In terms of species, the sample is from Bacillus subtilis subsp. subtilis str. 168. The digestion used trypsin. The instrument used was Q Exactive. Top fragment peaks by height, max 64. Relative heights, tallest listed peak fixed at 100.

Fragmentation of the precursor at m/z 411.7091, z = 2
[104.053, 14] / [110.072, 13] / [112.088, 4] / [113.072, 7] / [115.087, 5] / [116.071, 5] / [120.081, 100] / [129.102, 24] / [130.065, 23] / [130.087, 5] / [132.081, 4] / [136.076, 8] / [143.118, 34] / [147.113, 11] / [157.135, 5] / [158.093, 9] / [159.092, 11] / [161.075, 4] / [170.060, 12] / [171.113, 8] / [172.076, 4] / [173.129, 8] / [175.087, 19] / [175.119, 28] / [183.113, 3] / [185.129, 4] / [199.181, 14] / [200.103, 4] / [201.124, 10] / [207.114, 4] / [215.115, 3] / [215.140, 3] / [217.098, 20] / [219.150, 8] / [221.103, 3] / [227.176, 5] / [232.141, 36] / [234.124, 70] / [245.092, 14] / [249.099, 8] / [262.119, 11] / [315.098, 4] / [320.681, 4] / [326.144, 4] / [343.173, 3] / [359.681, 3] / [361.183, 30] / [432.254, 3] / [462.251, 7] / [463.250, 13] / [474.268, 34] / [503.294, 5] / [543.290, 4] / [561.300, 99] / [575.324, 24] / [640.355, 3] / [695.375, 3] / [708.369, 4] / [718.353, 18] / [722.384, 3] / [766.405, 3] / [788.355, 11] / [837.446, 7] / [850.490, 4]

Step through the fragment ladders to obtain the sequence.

The precursor's neutral mass is 821.404 Da, given m/z 411.7091 and charge 2+.

The y ions, taken from the C-terminus, build up from water plus a proton (19.018):
y1 175.119: +156.101 = R
y2 232.141: +57.022 = G
y3 361.183: +129.042 = E
y4 474.268: +113.085 = L/I
y5 561.300: +87.032 = S
y6 708.369: +147.069 = F
Subtracting the last y ion from MH+: 114.04 = N

The peptide assignment is NFSLEGR, for which the calculated mass is 821.403 Da. Caveat: nothing in these steps tells L from I.

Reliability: 0.99
Fragment matches: imm R-NH3 (112.088), imm F (120.081), y1-NH3 (158.093), internal SL-CO (173.129), y1 (175.119), internal SL-H2O (183.113), internal SL (201.124), y2-NH3 (215.115), y2 (232.141), a2 (234.124), b2-NH3 (245.092), b2 (262.119), y3-H2O (343.173), y3 (361.183), y4 (474.268), y5-H2O (543.290), y5 (561.300), y6 (708.369)